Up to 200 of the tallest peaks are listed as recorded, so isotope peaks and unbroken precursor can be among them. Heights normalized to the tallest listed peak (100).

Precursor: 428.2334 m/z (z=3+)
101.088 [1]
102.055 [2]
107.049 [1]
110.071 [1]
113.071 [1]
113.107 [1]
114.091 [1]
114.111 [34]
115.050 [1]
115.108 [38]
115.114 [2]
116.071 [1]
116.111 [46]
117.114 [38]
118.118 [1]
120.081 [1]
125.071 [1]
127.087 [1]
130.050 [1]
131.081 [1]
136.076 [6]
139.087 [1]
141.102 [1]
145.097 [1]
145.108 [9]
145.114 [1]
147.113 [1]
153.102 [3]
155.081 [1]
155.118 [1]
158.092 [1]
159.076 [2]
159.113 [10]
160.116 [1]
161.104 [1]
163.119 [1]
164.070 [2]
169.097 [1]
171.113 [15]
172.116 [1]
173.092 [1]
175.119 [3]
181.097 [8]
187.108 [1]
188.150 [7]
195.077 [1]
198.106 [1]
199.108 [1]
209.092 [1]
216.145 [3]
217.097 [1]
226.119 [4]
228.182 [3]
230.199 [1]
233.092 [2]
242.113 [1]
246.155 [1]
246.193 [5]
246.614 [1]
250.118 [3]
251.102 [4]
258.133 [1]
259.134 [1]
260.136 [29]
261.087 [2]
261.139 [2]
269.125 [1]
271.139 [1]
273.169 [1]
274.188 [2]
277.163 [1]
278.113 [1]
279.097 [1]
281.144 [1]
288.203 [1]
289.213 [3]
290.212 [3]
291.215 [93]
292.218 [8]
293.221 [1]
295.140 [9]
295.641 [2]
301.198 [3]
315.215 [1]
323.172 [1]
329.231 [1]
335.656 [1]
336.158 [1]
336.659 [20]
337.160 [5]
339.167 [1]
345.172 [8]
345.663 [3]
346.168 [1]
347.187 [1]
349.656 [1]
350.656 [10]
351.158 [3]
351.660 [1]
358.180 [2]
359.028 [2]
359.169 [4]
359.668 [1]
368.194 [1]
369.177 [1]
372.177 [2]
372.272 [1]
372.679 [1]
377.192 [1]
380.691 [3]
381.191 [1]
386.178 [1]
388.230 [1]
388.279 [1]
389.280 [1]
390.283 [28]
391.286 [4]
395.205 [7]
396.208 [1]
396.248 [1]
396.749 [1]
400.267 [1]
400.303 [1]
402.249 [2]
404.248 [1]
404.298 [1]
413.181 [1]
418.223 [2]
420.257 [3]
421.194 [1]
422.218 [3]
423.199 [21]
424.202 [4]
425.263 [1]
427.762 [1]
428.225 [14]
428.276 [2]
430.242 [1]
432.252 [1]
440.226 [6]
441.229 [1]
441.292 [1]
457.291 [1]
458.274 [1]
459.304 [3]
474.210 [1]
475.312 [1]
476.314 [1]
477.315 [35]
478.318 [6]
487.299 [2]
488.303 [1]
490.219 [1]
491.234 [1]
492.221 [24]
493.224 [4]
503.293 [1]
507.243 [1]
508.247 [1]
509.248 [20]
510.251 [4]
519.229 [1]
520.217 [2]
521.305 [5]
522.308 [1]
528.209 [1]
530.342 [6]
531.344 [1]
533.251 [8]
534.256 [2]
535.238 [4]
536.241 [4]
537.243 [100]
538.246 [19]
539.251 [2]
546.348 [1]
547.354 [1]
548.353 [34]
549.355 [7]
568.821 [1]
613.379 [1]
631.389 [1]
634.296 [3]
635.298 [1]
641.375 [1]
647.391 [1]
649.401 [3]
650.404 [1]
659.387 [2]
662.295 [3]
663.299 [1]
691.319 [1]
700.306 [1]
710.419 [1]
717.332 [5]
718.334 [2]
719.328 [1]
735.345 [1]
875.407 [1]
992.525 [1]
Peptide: [+144.1021]-DYNPTASVK[+144.1021] (prob. 99%)
Mods: an iTRAQ 4-plex tag on the N-terminus and an iTRAQ 4-plex tag on K9; Chemical formula: C51[13C]6H91N13[15N]2O18; Mass error: -1.9 ppm; Share of listed intensity explained: 70%; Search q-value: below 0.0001; From protein: Hexokinase-1 (Hk1, P17710); Position in protein: 110-118
Fragment ions:
ion	m/z
b_3+	537.243
y_1+	291.215
tag reporter	116.111
tag reporter	115.108
tag reporter	117.114
y_3+	477.315
tag reporter	114.111
y_4+	548.353
b_1+	260.136
y_2+	390.283
b_2+	423.199
a_3+	509.248
b_3+ isotope	538.246
internal PT-CO	171.113
internal SV-CO	159.113
cleaved tag	145.108
internal PT-H2O	181.097
y_1+ isotope	292.218
a_2+	395.205
y_4+ isotope	549.355
y_3+ isotope	478.318
y_4-H2O+	530.342
immonium Y	136.076
b_5-H2O+	717.332
b_2+ isotope	424.202
y_2+ isotope	391.286
a_3+ isotope	510.251
y_5+	649.401
internal YN-CO	250.118
b_4+	634.296
y_3-H2O+	459.304
b_5-H2O+ isotope	718.334
tag reporter	115.114
b_1+ isotope	261.139
b_3-NH3+	520.217
y_1-NH3+	274.188
b_3+ 2nd isotope	539.251
internal AS	159.076
internal PT	199.108
a_2+ isotope	396.208
internal YN	278.113
y_4-H2O+ isotope	531.344
y_5-H2O+	631.389
tag reporter isotope	118.118
internal TA-H2O	155.081
internal SV	187.108
b_3-H2O+	519.229
internal PT-CO isotope	172.116
internal AS-CO	131.081
y_5+ isotope	650.404
b_4+ isotope	635.298
internal SV-H2O	169.097
internal SV-CO isotope	160.116
y_2-H2O+	372.272
b_5+	735.345
b_7-H2O+	875.407
internal TA-CO	145.097
internal TA	173.092
y_1+ 2nd isotope	293.221

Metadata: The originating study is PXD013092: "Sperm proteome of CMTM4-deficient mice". The sample was prepared from Mus musculus. Conditions of this sample: material: sperm; itraq mix: Cmtm4 knockout and wild type. Enzymatic digestion was performed using trypsin. Instrument of acquisition: Q Exactive.